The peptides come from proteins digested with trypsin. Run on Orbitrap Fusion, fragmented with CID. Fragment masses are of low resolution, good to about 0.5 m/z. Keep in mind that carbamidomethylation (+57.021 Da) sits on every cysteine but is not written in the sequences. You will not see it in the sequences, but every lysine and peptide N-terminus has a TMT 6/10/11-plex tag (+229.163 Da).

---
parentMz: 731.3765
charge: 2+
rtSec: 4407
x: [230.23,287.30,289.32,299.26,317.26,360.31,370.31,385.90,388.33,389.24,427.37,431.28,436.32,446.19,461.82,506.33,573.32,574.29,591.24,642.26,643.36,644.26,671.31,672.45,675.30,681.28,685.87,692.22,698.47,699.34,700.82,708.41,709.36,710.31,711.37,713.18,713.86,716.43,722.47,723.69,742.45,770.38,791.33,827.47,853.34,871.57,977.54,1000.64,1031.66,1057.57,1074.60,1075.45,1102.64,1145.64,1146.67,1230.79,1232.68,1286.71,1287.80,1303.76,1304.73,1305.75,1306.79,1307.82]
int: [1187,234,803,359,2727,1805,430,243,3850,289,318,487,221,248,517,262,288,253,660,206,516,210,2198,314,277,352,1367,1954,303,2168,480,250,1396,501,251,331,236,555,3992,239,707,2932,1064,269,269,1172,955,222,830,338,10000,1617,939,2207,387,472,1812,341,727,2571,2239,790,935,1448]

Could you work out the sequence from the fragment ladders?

Precursor neutral mass is 1460.738 Da (m/z 731.3765, charge state 2+).

Starting from water plus a proton (19.018), the y series reads from the C-terminus:
y ion 431.28: +412.26 = an unread stretch
y ion 791.33: +360.05 = an unread stretch
y ion 977.54: +186.21 = W
y ion 1074.60: +97.06 = P
y ion 1145.64: +71.04 = A
From the last y ion to the whole peptide (MH+): 316.11 = S with the terminal +229.16

For the b series, read from the N-terminus and start from a proton (1.007):
b1 317.26: +316.25 = S with the terminal +229.16
b2 388.33: +71.07 = A
b4 671.31: +282.98 = a gap that fits P + W (order open)
b5 770.38: +99.07 = V
b6 871.57: +101.19 = T
b7 1031.66: +160.09 = C(+57.02)
b8 1102.64: +70.98 = A
b9 1230.79: +128.15 = Q
b10 1287.80: +57.01 = G
Remaining mass between the last b ion and MH+ - H2O: 155.94 = R

The spectrum matches SAPWVTCAQGR, whose calculated mass is 1460.740 Da.

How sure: near certain, 99%
Peak labels:
- 1074.60: y9
- 722.47: precursor-H2O++
- 388.33: b2
- 770.38: b5
- 317.26: b1
- 1145.64: y10
- 671.31: b4
- 360.31: y3 or a2
- 1075.45: y9 iso1
- 871.57: b6
- 791.33: y7
- 977.54: y8
- 1102.64: b8
- 1031.66: b7
- 289.32: a1
- 1287.80: b10
- 643.36: a4
- 431.28: y4
- 1230.79: b9
- 370.31: b2-H2O
- 1146.67: y10 iso1
- 1057.57: y9-NH3
- 672.45: b4 iso1
- 389.24: b2 iso1
- 675.30: y6-NH3